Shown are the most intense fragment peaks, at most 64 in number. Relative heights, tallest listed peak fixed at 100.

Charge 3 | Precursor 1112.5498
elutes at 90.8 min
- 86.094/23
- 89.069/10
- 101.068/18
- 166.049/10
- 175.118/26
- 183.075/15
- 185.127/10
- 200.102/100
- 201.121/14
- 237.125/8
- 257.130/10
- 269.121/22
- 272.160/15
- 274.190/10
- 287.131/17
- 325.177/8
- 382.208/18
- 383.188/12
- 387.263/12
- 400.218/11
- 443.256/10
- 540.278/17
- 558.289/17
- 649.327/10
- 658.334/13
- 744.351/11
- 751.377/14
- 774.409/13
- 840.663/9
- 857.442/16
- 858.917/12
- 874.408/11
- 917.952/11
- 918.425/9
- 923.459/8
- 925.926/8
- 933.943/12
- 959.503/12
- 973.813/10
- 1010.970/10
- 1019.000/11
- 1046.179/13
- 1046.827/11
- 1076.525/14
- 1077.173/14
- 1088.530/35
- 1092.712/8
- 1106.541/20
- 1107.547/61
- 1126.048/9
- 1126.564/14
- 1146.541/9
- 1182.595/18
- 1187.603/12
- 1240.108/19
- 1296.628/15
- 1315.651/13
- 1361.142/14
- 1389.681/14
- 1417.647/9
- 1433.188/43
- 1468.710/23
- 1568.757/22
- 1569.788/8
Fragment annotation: no assignments
Ranking: not identified
Observed mass: 3334.628 Da

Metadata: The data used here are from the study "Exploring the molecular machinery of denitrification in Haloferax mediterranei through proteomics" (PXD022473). Sample origin: Haloferax mediterranei ATCC 33500. Experimental condition: strain: R-4 (ATCC 33500); material: membrane fraction (detergent micelles); genotype: wild type; treatment: anaerobic with 50 mM nitrate (denitrifying); time: 6 days anaerobic incubation; medium: 20% salt water with 0.5% yeast extract; extract: Triton X-100 solubilised membrane proteins; method: reversed-phase peptide LC, positive ESI QTOF, Auto MS/MS. The digesting enzyme was trypsin. The experiment used CID for fragmentation.